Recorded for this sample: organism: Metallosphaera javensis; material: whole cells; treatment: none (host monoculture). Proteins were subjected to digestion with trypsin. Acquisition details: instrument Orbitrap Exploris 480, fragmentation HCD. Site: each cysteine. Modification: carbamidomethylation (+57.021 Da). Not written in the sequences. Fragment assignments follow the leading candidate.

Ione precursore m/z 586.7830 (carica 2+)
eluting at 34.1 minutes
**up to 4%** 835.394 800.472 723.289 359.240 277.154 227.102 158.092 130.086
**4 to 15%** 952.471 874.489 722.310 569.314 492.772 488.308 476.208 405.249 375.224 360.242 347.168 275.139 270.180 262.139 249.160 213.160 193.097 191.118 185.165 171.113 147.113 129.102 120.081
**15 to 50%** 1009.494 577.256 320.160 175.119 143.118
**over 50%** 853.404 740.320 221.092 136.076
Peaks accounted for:
m/z 175.119: y1
m/z 347.168: y3
m/z 476.208: y4
m/z 577.256: y5
m/z 740.320: y6
m/z 853.404: y7
m/z 952.471: y8
m/z 1009.494: y9
m/z 221.092: b2
m/z 320.160: b3
m/z 158.092: y1-NH3
m/z 722.310: y6-H2O
m/z 723.289: y6-NH3
m/z 835.394: y7-H2O
m/z 193.097: a2
m/z 185.165: int. VL-CO
m/z 213.160: int. VL
m/z 249.160: int. LY-CO
m/z 270.180: int. GVL
m/z 277.154: int. LY
m/z 136.076: immonium Y
Shortlist:
#1 YGVLYTEGDR: almost certain
Calculated monoisotopic mass: 1171.5510 Da | Precursor error: +0.4 ppm | Bonds covered: 8 of 9 | Observed mass: 1171.551 Da | Residues the ladder does not order: G8-D9